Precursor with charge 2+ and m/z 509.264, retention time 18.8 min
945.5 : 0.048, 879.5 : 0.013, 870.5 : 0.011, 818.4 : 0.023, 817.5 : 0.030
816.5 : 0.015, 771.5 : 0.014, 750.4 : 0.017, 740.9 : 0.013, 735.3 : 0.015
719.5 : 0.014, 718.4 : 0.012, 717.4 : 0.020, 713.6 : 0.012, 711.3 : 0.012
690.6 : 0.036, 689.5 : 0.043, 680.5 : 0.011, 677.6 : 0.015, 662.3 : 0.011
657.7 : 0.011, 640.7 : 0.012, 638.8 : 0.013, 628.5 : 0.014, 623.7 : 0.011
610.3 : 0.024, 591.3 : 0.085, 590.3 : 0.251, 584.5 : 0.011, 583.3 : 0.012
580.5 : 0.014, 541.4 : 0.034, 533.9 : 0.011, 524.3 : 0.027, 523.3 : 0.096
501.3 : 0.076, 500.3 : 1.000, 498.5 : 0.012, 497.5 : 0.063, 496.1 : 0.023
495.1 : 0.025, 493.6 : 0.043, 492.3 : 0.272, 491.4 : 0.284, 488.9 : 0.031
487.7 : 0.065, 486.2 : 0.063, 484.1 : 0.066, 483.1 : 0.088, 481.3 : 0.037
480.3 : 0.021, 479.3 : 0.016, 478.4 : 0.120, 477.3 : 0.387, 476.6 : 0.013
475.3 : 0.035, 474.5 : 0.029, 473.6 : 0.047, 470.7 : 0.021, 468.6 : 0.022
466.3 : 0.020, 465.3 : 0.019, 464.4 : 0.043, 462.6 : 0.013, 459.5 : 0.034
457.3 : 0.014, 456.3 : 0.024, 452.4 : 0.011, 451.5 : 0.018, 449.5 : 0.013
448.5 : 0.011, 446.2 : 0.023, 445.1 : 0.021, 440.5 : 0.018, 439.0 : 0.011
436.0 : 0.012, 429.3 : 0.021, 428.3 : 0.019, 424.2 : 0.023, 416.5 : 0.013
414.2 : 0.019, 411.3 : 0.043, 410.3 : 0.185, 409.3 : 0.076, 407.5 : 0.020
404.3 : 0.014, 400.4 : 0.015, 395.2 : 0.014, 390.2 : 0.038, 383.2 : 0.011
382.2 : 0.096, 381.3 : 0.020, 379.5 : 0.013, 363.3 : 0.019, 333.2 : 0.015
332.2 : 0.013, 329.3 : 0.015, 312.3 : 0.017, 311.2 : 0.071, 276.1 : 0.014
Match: EAQVISGGEK (confidence 99%)
Monoisotopic mass: 1016.5138 Da
Matched intensity: 48%
Precursor neutral mass: 1016.513 Da
Marked peaks:
- 500.3: p-H2O^2
- 477.3: y5
- 590.3: y6
- 410.3: b4-H2O
- 478.4: y5 isotope
- 523.3: b5-H2O
- 591.3: y6 isotope
- 311.2: b3-H2O
- 689.5: y7
- 390.2: y4
- 541.4: b5
- 817.5: y8
- 610.3: b6-H2O

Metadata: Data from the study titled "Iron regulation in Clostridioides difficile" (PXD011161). Sample: Clostridioides difficile 050-P50-2011. The sample: material: cells (cytoplasmic proteome); genotype: wild type; treatment: low iron; dose: 0.2 µM iron; time: exponential growth phase; medium: Clostridium difficile minimal medium (CDMM). Digestion: trypsin. Tandem mass spectra were obtained on LTQ Orbitrap Elite by means of CID fragmentation. Fragment m/z values are accurate only to about 0.5.